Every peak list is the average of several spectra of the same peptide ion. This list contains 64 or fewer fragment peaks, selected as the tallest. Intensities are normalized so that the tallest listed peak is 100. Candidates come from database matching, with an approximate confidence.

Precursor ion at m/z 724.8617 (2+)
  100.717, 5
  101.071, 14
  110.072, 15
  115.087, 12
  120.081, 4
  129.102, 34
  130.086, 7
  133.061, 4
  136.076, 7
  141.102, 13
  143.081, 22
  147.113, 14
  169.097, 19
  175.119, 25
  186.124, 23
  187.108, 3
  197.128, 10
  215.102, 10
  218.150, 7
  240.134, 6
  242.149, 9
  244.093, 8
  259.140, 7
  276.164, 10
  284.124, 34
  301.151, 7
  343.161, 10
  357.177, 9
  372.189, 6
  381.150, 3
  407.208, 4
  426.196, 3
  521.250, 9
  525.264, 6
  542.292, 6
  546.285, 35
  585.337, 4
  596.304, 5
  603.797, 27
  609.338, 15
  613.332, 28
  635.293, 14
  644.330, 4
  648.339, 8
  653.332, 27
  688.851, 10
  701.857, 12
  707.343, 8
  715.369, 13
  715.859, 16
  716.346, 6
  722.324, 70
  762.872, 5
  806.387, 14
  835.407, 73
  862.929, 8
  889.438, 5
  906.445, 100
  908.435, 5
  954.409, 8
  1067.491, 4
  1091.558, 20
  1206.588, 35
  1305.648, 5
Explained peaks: {"115.087": "a2", "143.081": "b2", "175.119": "y1", "187.108": "internal VD-CO", "215.102": "internal VD", "242.149": "b3", "259.140": "y2-NH3", "276.164": "y2", "357.177": "b4", "407.208": "y3", "521.250": "y4", "525.264": "b5-H2O", "596.304": "b6-H2O", "635.293": "y5", "715.859": "precursor-H2O++", "716.346": "precursor-NH3++", "722.324": "y6", "835.407": "y7", "906.445": "y8"}
Hits:
#1 AAVDK[+58.0055]ALSNNMTR, probability 99%
PTMs: carboxymethylation on K5
Molecular formula: C58H101N19O22S
Calculated monoisotopic mass: 1447.7089 Da
Share of listed intensity explained: 42%
Taxon: Escherichia coli
Stretches of unproven order: none

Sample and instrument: The sample originates from Escherichia coli. Dissociation method: HCD.